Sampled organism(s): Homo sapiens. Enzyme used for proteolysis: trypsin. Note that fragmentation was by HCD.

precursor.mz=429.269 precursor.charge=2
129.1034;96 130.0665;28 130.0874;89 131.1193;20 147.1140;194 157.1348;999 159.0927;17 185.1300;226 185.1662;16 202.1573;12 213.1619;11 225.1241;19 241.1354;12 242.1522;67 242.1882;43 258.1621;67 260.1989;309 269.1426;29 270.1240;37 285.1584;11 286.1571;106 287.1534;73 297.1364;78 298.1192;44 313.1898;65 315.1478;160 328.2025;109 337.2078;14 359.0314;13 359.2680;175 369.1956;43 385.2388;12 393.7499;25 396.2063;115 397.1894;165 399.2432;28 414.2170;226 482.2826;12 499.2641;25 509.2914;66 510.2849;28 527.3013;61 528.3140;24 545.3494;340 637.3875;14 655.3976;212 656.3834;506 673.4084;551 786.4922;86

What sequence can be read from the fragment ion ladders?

In neutral form, the 2+ precursor at m/z 429.269 has a mass of 856.523 Da.

y ladder as read from the C-terminus, with water plus a proton (19.018) as the base:
y1 147.1140: +128.0962 = K
y2 260.1989: +113.0849 = L/I
y3 359.2680: +99.0691 = V
y4 545.3494: +186.0814 = W
y5 673.4084: +128.0590 = Q
y6 786.4922: +113.0838 = L/I
Delta (MH+ - last y): 71.04 = A

b ladder as read from the N-terminus, with a proton (1.007) as the base:
b2 185.1300: +184.1227 = perhaps A + L/I (order unknown)
b3 313.1898: +128.0598 = Q

ALQWVLK is the matched peptide, and its calculated mass is 856.517 Da. These steps cannot tell L from I.

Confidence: firm, 99%
Matched peaks: 129.1034 y1-H2O, 130.0874 y1-NH3, 147.1140 y1, 157.1348 a2, 159.0927 immonium W, 185.1300 b2, 185.1662 VL-CO internal, 213.1619 VL internal, 242.1522 LQ internal, 242.1882 y2-H2O, 258.1621 WV-CO internal, 260.1989 y2, 286.1571 WV internal, 287.1534 QW-CO internal, 313.1898 b3, 315.1478 QW internal, 337.2078 y5++, 359.2680 y3, 385.2388 y6-NH3++, 393.7499 y6++, 399.2432 WVL internal, 414.2170 QWV internal, 527.3013 LQWV internal, 545.3494 y4, 656.3834 y5-NH3, 673.4084 y5, 786.4922 y6